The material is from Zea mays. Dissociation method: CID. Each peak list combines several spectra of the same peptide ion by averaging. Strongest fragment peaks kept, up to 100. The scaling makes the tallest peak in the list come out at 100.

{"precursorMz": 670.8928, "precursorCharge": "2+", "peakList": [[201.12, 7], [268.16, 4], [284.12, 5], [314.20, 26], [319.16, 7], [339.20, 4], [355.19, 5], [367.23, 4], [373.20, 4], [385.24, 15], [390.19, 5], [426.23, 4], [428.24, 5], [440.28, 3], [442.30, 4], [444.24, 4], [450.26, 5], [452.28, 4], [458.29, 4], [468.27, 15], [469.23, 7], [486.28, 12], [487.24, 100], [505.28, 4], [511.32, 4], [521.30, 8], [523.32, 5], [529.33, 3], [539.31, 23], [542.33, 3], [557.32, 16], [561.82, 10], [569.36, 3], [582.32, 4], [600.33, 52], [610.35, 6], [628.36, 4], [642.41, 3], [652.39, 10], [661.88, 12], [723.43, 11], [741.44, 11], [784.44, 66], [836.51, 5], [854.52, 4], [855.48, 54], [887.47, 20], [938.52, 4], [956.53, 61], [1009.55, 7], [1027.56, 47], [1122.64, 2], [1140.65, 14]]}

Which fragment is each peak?
b2 201.12, int PAD 284.12, b3 314.20, y3 319.16, b4-H2O 367.23, b4 385.24, y4 390.19, y9++ 428.24, a5 458.29, b5-H2O 468.27, y5-H2O 469.23, b5 486.28, y5 487.24, y11-H2O++ 505.28, a6 529.33, b6-H2O 539.31, b6 557.32, y12-H2O++ 561.82, y6-H2O 582.32, y6 600.33, b7-H2O 652.39, p-H2O++ 661.88, b8-H2O 723.43, b8 741.44, y8 784.44, b9-H2O 836.51, b9 854.52, y9 855.48, y10-H2O 938.52, y10 956.53, y11-H2O 1009.55, y11 1027.56, y12-H2O 1122.64, y12 1140.65

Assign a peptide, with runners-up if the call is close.
SLLATALALPADGK, probability 0.98